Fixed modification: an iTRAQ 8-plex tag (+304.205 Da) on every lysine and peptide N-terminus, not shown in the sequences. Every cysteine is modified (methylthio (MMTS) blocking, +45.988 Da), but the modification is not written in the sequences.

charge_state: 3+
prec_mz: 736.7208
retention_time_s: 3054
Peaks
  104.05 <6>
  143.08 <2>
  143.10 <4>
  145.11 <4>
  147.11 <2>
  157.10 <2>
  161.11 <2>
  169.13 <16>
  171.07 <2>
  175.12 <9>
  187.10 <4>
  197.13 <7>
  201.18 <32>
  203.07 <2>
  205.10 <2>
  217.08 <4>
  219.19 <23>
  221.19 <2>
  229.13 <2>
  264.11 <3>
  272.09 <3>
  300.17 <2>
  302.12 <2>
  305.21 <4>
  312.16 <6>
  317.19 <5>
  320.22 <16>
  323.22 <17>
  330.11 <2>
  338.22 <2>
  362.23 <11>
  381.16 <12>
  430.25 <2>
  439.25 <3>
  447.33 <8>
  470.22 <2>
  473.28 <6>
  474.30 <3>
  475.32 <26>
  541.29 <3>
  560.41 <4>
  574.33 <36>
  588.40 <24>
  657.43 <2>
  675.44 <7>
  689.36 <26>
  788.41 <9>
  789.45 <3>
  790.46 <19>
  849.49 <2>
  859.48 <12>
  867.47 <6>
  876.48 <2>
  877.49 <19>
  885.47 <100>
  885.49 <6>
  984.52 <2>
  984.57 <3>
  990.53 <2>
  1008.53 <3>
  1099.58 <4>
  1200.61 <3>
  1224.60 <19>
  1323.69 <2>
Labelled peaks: 175.12 = y1, 317.19 = y3, 473.28 = y5, 574.33 = y6, 689.36 = y7, 788.41 = y8, 885.49 = y9, 1099.58 = y11, 1200.61 = y12, 362.23 = b1, 475.32 = b2, 588.40 = b3, 675.44 = b4, 790.46 = b5, 877.49 = b6, 1008.53 = b7, 1224.60 = b9, 1323.69 = b10, 229.13 = y2-NH3, 300.17 = y3-NH3, 867.47 = y9-H2O, 541.29 = y11-H2O^2+, 657.43 = b4-H2O, 859.48 = b6-H2O, 990.53 = b7-H2O, 447.33 = a2, 560.41 = a3, 849.49 = a6, 169.13 = internal VP-CO, 197.13 = internal VP, 203.07 = internal SD, 312.16 = internal DVP, 470.22 = internal PVDTG, 104.05 = M immonium, 305.21 = cleaved tag
Proposed peptides: {"GLLSDSMTDVPVDTGVAAR": "firm"}
Modifications: only the fixed ones
Molecular formula: C86[13C]7H158N25[15N]O33S
Precursor error: -0.2 ppm
Intensity explained: 55%
Backbone bonds with an ion: 16 of 18
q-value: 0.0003
Source protein: Tumor protein D54 (TPD52L2, O43399)
Protein positions: 16-34
Measured neutral mass: 2207.141 Da

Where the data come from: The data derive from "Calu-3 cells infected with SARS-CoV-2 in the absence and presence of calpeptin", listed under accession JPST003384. The sample was sourced from Homo sapiens. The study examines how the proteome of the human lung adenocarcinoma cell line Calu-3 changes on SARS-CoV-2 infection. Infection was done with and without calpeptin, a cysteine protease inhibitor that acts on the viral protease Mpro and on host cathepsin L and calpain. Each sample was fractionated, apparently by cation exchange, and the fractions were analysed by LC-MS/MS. Sample details: strain: Calu-3; material: cells. Protease: trypsin. What were the spectra measured on? TripleTOF 5600.